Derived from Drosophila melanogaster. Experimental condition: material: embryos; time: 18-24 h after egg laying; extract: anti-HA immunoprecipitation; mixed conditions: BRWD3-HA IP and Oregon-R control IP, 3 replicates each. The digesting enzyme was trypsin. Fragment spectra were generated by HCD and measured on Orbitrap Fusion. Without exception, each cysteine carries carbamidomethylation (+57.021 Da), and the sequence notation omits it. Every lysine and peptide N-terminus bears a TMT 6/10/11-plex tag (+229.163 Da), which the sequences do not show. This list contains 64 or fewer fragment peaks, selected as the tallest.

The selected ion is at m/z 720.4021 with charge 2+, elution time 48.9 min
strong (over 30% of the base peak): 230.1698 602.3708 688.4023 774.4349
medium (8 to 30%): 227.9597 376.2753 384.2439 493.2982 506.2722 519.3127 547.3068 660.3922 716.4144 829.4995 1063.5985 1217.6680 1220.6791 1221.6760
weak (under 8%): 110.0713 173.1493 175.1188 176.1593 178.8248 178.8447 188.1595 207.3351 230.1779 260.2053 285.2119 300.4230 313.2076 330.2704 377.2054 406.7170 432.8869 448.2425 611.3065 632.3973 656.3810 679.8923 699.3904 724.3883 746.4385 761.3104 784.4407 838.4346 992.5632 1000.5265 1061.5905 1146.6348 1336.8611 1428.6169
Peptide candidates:
  M[+15.9949]AYINPEK	0.99
Modifications: oxidation on M1
Formula: C59[13C]8H108N12[15N]2O18S
Calculated monoisotopic mass: 1438.7896 Da
Bond coverage: 6 of 7
Neutral mass: 1438.790 Da
Marked peaks:
y1	376.2753
y3	602.3708
y4	716.4144
y5	829.4995
y6	992.5632
y7	1063.5985
b1	377.2054
b2	448.2425
b3	611.3065
b4	724.3883
b5	838.4346
y4-NH3	699.3904
b2-CH4SO	384.2439
b3-CH4SO	547.3068
b4-CH4SO	660.3922
b5-CH4SO	774.4349
b7-CH4SO	1000.5265
parent-CH4SO++	688.4023
cleaved tag	230.1698